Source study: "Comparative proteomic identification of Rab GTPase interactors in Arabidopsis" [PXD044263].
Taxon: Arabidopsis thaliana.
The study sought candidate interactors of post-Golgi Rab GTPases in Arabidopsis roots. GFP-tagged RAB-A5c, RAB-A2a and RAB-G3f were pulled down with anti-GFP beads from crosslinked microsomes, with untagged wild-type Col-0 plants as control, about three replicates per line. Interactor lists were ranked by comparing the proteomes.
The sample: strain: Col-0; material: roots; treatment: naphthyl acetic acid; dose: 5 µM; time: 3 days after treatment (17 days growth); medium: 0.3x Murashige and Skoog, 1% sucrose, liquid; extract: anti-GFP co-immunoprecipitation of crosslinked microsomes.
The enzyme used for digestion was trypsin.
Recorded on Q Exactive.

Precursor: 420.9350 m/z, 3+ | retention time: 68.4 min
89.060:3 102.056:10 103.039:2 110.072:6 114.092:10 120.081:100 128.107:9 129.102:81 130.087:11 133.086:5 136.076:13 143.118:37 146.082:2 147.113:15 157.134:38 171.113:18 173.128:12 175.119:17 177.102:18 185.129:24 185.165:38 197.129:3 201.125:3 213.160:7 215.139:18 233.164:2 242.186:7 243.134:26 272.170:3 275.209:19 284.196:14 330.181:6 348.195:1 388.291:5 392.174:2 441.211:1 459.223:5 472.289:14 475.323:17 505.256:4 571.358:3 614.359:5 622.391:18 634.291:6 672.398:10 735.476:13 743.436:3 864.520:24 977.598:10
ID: LAVIELFSLKK, 99%
Mods: none | Elemental formula: C61H105N13O15 | Calculated monoisotopic mass: 1259.7853 Da | Bond coverage: 9 of 10 | Measured neutral mass: 1259.783 Da
Peak identities:
102.06,Imm-E
120.08,Imm-F
129.10,y1-H2O
130.09,y1-NH3
143.12,int(AV-CO)
147.11,y1
157.13,a2
171.11,int(AV)
173.13,int(SL-CO)
185.13,b2
185.17,int(VI-CO)
201.13,int(SL)
213.16,int(VI)
215.14,int(IE-CO)
242.19,int(LK)
243.13,int(IE)
275.21,y2
284.20,b3
388.29,y3
475.32,y4
622.39,y5
735.48,y6
864.52,y7
977.60,y8